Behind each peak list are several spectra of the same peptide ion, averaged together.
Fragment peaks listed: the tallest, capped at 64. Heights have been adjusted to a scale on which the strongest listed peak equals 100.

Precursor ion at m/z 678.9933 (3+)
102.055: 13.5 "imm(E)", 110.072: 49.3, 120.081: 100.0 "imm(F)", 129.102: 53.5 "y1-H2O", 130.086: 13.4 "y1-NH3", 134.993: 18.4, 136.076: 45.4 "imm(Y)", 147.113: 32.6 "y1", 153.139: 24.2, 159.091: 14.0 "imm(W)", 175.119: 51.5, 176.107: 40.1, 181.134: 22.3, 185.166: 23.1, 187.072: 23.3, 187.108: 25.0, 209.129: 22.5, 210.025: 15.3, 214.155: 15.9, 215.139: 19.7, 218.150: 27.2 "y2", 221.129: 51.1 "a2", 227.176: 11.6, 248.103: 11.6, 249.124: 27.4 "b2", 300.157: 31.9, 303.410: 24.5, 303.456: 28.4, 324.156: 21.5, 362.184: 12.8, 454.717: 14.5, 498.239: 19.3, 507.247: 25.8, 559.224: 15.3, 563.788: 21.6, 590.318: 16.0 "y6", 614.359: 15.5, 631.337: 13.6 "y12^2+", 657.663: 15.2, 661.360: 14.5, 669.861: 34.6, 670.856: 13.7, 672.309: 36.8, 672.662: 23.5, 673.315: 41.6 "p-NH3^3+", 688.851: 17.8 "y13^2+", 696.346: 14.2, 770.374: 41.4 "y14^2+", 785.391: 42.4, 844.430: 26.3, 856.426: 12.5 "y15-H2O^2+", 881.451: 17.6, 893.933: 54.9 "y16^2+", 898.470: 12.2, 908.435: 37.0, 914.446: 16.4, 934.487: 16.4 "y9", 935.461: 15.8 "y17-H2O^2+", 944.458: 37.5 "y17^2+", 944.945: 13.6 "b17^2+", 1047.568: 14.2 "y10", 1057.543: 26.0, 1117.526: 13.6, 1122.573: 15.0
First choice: FTGW[Trp->Kynurenin]YDVDLSEKGVSEAK (prob. 0.99)
Molecular formula: C91H135N21O32 | Monoisotopic mass: 2033.9582 Da | Bonds covered: 10 of 17 | Organism: Escherichia coli | Stretches of unproven order: G3-W4, V7-D8, S10-K12, G13-E16

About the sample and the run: Source organism: Escherichia coli. Fragment ions were generated by HCD.